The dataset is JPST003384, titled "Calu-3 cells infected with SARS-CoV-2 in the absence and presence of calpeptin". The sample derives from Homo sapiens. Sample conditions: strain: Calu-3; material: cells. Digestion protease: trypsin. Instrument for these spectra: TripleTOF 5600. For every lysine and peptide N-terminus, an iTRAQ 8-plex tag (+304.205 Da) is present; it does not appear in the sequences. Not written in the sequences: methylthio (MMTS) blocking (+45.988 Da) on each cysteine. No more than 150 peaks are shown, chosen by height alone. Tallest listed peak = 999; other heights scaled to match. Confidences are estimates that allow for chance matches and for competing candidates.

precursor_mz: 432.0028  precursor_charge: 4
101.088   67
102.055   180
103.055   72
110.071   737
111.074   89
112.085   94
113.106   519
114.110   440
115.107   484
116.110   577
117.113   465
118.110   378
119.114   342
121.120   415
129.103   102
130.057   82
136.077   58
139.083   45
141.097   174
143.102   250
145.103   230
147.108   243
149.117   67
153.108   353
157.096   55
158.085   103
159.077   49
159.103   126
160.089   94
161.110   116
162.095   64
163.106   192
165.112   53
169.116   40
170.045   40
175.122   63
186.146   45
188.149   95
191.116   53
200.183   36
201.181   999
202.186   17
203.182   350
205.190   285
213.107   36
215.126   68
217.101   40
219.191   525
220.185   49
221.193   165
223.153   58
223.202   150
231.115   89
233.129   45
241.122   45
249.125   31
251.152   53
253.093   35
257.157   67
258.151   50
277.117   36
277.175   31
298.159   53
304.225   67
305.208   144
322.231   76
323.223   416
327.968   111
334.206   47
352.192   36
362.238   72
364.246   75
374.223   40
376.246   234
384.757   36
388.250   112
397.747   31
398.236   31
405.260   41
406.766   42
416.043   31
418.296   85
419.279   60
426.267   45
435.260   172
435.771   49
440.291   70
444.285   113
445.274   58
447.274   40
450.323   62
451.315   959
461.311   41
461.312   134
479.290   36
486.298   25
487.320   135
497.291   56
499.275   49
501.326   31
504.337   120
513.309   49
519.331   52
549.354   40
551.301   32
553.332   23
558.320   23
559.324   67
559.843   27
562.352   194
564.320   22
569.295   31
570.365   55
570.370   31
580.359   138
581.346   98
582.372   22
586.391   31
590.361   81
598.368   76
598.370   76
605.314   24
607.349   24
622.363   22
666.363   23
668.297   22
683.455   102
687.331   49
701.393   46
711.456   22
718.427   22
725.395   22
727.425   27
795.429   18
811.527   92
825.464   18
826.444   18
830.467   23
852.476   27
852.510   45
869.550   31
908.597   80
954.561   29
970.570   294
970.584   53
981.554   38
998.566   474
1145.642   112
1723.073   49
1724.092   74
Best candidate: RHLTGEFEK - very high, 99%
Mods: only the fixed ones | Molecular formula: C63[13C]14H125N21[15N]2O21 | Theoretical neutral mass: 1723.9831 Da | Error: -0.6 ppm | Taxon: Homo sapiens | Precursor neutral mass: 1723.982 Da
What each peak is: 451.315 is y1; 110.071 is imm. H; 116.110 is tag reporter; 113.106 is tag reporter; 115.107 is tag reporter; 998.566 is b6; 117.113 is tag reporter; 114.110 is tag reporter; 121.120 is tag reporter; 118.110 is tag reporter; 119.114 is tag reporter; 970.570 is a6; 562.352 is y2-H2O; 102.055 is imm. E; 580.359 is y2; 461.312 is b1; 1145.642 is b7; 683.455 is a3; 581.346 is b2-NH3; 112.085 is imm. R-NH3; 111.074 is imm. H M+1; 598.370 is b2; 397.747 is b4-H2O(2+); 727.425 is y3; 564.320 is y7(2+); 711.456 is b3